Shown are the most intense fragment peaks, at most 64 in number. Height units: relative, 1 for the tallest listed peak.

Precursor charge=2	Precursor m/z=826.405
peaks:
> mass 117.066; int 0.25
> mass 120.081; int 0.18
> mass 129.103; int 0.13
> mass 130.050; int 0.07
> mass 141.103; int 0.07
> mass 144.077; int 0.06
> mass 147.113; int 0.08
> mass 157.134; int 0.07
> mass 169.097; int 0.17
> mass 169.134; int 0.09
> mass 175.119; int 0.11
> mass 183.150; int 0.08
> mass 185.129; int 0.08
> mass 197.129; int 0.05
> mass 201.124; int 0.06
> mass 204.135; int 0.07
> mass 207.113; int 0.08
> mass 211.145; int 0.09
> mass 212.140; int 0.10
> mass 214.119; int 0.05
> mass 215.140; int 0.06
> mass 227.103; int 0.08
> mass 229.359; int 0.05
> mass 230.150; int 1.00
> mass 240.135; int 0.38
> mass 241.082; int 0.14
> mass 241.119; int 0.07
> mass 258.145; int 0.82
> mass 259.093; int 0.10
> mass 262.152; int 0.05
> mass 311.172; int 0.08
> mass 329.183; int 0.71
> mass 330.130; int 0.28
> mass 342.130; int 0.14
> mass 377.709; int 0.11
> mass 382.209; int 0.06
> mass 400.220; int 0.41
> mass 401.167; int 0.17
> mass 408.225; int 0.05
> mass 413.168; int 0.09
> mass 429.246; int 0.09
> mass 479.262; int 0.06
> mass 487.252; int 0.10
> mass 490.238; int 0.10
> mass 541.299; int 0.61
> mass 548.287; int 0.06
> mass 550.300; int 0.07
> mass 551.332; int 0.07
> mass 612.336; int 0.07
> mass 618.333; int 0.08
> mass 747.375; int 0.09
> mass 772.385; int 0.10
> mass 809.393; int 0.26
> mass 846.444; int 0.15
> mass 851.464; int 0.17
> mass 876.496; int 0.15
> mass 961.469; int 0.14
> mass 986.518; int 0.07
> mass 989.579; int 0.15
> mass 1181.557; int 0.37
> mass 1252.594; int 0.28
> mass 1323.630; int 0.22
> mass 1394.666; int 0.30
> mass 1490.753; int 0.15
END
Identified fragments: y1 +R (175.12), y2 +S (262.15), y4 +NN (490.24), y5 +K (618.33), y6 +E (747.38), y7 +V (846.44), y8 +D (961.47), y10 +GY (1181.56), y11 +A (1252.59), y12 +A (1323.63), y13 +A (1394.67), b2 +(+57.02)-SL (258.15), b3 +A (329.18), b4 +A (400.22), b2-H2O (240.14), b3-H2O (311.17), b4-H2O (382.21), a1 (117.07), a2 (230.15), internal LA-CO (157.13), internal LA (185.13), internal AAA (214.12)
Best candidate: (+57.02)-SLAAAGYDVEKNNSR, probability 70%

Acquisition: Sample source (organism): Mus musculus. Proteins were proteolysed with trypsin. Data were collected on Q Exactive HF. These are deconvoluted peaks, so an ion of higher charge, the precursor included, can appear at its 1+ m/z.